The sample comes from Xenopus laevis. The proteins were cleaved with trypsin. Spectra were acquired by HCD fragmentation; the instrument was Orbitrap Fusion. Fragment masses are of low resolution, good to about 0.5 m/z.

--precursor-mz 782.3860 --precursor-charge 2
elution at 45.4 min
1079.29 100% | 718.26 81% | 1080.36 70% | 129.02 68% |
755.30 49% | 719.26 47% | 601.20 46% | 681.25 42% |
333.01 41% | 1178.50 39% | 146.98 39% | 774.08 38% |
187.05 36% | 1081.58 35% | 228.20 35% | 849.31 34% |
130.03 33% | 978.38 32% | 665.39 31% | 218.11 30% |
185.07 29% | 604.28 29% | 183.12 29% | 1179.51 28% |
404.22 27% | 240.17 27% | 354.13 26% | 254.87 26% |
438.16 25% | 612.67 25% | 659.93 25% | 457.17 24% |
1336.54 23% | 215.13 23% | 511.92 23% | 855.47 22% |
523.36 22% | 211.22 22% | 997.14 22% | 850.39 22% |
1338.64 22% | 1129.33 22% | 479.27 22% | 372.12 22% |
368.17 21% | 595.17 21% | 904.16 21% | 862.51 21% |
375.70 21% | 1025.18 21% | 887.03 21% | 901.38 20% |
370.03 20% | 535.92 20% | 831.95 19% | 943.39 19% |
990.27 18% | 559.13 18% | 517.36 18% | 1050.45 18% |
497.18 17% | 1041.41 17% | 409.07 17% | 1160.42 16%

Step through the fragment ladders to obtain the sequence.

The precursor appears at m/z 782.3860 with charge 2+; its neutral mass is 1562.757 Da.

y fragments, read from the C-terminus, starting with one water and one proton (19.018):
y1 146.98: +127.96 = K/Q
y2 218.11: +71.13 = A
y3 333.01: +114.90 = D
y4 404.22: +71.21 = A
y5 517.36: +113.14 = L/I
y6 604.28: +86.92 = S
y8 849.31: +245.03 = a gap (could be M + N, in either order)
y9 978.38: +129.07 = E
y10 1079.29: +100.91 = T
y11 1178.50: +99.21 = V
y13 1336.54: +158.04 = a gap (could be A + S, or G + T, in either order)
MH+ minus the last y ion: 227.22 = a gap (could be A + R, or K/Q + V, or L/I + N, in either order)

Beginning at a proton (1.007), read the b ions from the N-terminus:
b2 228.20: +227.19 = a gap (could be A + R, or K/Q + V, or L/I + N, in either order)
b(n) 1160.42: +932.22 = an unresolved gap

Combined: (227.19 Da)(158.04 Da)VTE(245.03 Da)SLADA(K/Q). These steps give only the mass of each gap. Mass does not tell L from I, so L stands for either.

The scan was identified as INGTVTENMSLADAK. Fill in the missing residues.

Gap 227.19 -> IN (227.127)
Gap 158.04 -> GT (158.069)
Gap 245.03 -> NM (245.083)
Its calculated mass is 1562.761 Da, and the precursor gives 1562.757.

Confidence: firm, 99%
Peak identities:
* 129.02 = y1-H2O
* 146.98 = y1
* 218.11 = y2
* 228.20 = b2
* 333.01 = y3
* 368.17 = b4-H2O
* 404.22 = y4
* 457.17 = a5
* 517.36 = y5
* 604.28 = y6
* 659.93 = y13-H2O 2+
* 718.26 = y7-NH3
* 719.26 = y7-NH3 isotope
* 849.31 = y8
* 850.39 = y8 isotope
* 943.39 = b9-NH3
* 978.38 = y9
* 1079.29 = y10
* 1080.36 = y10 isotope
* 1160.42 = b11
* 1178.50 = y11
* 1179.51 = y11 isotope
* 1336.54 = y13